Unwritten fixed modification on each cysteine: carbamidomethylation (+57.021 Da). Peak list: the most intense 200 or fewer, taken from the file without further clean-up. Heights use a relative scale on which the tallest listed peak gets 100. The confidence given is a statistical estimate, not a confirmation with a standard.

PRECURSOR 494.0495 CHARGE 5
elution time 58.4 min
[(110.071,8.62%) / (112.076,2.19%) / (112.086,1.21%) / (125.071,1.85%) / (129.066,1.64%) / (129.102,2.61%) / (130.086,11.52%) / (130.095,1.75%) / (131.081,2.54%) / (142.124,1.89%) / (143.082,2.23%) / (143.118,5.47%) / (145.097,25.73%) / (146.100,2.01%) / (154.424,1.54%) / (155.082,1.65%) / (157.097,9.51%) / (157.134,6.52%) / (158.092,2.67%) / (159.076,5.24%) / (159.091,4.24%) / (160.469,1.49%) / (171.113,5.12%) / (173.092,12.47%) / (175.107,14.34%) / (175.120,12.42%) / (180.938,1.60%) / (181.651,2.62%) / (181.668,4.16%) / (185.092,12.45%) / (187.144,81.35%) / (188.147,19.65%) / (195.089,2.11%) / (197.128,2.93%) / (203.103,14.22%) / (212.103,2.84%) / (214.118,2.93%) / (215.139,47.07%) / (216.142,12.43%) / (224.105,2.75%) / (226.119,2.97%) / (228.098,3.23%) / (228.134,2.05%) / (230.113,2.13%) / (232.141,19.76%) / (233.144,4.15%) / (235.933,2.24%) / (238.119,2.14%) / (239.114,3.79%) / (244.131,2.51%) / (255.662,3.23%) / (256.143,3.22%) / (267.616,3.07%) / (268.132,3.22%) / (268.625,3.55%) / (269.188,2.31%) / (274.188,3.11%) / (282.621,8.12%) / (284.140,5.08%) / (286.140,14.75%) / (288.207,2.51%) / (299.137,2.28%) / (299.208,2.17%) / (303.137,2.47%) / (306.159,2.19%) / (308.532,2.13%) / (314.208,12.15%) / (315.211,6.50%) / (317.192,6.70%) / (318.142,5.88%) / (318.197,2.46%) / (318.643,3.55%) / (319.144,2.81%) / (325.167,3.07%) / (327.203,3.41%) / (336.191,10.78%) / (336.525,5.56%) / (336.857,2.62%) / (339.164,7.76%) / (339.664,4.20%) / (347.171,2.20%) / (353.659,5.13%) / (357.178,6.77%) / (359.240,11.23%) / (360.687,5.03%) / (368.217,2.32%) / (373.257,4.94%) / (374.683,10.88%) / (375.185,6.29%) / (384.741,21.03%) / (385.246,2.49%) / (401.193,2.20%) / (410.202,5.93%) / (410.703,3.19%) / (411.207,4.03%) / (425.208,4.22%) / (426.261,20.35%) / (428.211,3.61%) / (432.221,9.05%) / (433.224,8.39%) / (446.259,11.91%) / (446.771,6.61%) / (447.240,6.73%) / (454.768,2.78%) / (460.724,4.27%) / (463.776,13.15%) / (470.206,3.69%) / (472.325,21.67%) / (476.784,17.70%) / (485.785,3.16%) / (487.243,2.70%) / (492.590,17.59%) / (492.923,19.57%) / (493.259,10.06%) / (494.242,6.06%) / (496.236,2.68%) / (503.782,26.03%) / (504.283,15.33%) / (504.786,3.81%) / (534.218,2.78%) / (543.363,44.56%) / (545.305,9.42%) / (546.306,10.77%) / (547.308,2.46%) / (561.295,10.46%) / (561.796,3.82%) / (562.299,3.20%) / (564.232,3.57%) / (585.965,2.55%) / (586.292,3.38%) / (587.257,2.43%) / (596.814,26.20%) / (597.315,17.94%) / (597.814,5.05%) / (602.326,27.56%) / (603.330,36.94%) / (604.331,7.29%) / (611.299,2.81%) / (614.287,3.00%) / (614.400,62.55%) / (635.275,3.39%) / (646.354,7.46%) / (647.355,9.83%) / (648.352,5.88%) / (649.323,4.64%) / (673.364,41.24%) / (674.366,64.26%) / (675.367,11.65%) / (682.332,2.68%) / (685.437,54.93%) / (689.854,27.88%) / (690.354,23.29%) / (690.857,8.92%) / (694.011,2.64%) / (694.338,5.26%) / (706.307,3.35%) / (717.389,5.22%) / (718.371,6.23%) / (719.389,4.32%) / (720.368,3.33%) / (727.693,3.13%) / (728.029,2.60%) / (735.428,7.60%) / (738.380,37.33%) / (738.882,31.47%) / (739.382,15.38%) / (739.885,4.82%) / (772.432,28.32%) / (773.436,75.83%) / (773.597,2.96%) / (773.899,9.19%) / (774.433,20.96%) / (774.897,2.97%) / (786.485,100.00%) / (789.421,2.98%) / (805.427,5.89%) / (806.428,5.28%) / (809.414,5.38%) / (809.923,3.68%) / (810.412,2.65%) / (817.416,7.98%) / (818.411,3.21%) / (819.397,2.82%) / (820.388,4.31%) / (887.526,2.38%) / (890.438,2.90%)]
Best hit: TAITHGMHAAPWADDRPGAHVVR (very high, 99%)
Modifications: none
Calculated mass: 2465.2135 Da
Error: -1.0 ppm
Explained intensity: 22%
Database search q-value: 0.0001
From protein: Probable acyl-CoA dehydrogenase FadE8 (fadE8, I6X9J0)
Protein positions: 92-114
Taxon: Mycobacterium tuberculosis
Stretches of unproven order: T1-A2, H5-H8, D15-R16, P17-A19
Identified fragments:
175.120: y1 +R
274.188: y2 +V
373.257: y3 +V
255.662: y4(2+) +H
735.428: y7 +PGA
368.217: y7(2+)
503.782: y9(2+) +DR
336.191: y9(3+)
561.295: y10(2+) +D
596.814: y11(2+) +A
689.854: y12(2+) +W
738.380: y13(2+) +P
773.899: y14(2+) +A
809.414: y15(2+) +A
694.011: y19(3+)
727.693: y20(3+) +T
173.092: b2 +TA
425.208: b8(2+)
460.724: b9(2+) +A
158.092: y1-NH3
155.082: b2-H2O
694.338: b7-H2O
487.243: b10-H2O(2+)
145.097: a2
110.071: immonium H
112.086: immonium R-NH3
159.091: immonium W
146.100: a2 iso1
336.525: y9(3+) iso1
336.857: y9(3+) iso2
504.283: y9(2+) iso1
504.786: y9(2+) iso2
561.796: y10(2+) iso1
562.299: y10(2+) iso2
597.315: y11(2+) iso1
597.814: y11(2+) iso2
690.354: y12(2+) iso1
690.857: y12(2+) iso2
728.029: y20(3+) iso1
738.882: y13(2+) iso1
739.382: y13(2+) iso2
739.885: y13(2+) iso3
809.923: y15(2+) iso1
Probably mixed in: TLVAGVVDGR, charge 2, m/z 493.79; its peaks: b2 215.139, y2 232.141, b3 314.208, y3 347.171, b4 385.246, y5 545.305, y6 602.326, y7 673.364, y8 772.432

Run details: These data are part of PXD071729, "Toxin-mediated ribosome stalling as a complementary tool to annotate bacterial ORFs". This one is from Mycobacterium tuberculosis H37Rv. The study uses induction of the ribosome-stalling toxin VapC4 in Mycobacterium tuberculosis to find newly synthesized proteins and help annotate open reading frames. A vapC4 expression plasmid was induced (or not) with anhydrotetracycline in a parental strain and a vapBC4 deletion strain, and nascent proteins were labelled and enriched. Digestion was done with trypsin. For these measurements the instrument was Orbitrap Eclipse.